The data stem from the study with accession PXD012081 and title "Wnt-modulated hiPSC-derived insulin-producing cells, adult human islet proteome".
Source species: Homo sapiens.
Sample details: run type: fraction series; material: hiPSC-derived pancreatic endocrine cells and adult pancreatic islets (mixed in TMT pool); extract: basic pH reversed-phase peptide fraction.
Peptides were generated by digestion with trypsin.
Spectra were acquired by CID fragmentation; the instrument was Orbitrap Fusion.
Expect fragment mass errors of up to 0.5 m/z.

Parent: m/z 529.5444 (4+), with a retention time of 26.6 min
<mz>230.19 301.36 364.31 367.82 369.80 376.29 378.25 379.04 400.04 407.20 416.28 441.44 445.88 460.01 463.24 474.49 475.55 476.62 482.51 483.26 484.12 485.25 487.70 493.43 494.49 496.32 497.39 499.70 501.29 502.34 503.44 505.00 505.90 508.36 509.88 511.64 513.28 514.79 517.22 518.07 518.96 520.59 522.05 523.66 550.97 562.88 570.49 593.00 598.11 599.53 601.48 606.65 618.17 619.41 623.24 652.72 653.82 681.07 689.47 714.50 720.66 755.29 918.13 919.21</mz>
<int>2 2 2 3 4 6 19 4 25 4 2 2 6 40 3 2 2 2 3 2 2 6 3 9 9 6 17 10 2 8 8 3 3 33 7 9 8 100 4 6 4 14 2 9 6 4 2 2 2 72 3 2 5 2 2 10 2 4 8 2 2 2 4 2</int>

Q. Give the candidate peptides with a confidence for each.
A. [TMT6plex]-YPQHYPPPPAPQHK[TMT6plex]
Confidence: 0.99
Lower-ranked matches: nothing close

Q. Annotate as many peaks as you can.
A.
- 376.29: y1
- 513.28: y2
- 502.34: y7^2
- 550.97: y8^2
- 599.53: y9^2
- 400.04: y9^3
- 755.29: b4
- 378.25: b4^2
- 460.01: b5^2
- 508.36: b6^2
- 689.47: b10^2
- 496.32: y2-NH3

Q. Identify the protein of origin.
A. Partitioning defective 3 homolog B (PARD3B, Q8TEW8), residues 1139 to 1152.

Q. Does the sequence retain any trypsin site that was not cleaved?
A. There are none.

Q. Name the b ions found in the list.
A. b4, b5, b6 and b10.